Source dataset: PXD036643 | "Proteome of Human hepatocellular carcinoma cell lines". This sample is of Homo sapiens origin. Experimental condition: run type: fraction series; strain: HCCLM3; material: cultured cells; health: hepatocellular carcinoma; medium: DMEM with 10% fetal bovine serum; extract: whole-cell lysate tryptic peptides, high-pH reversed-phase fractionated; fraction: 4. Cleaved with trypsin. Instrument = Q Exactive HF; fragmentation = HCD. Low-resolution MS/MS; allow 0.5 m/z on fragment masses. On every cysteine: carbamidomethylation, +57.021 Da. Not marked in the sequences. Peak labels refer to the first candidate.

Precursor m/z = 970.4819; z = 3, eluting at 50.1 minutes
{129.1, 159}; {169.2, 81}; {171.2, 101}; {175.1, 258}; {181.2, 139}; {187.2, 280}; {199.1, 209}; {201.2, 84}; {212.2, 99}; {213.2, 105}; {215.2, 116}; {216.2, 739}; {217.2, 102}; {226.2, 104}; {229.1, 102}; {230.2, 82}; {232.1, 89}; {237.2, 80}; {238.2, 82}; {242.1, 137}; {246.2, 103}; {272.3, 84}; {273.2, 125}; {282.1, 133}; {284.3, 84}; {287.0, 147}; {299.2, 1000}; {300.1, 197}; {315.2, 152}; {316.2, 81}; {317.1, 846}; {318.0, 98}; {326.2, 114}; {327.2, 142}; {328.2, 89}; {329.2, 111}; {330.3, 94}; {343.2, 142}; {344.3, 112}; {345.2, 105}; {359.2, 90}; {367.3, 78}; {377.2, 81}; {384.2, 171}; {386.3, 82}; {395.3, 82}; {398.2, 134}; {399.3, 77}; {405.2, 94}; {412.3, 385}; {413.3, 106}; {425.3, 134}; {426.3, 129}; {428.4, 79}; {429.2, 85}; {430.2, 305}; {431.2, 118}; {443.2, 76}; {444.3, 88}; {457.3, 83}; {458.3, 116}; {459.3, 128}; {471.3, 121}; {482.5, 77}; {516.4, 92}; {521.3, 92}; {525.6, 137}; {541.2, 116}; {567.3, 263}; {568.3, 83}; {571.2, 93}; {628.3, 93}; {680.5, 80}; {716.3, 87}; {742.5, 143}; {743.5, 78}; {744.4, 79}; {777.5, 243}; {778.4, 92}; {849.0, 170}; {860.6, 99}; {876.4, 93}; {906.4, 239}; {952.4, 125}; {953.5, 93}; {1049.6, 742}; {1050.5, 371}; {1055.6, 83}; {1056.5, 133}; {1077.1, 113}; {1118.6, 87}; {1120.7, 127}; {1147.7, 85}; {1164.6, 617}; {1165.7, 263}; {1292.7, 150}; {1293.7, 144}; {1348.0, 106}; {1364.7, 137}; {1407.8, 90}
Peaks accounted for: no ion series assigned
Candidate peptides: unidentified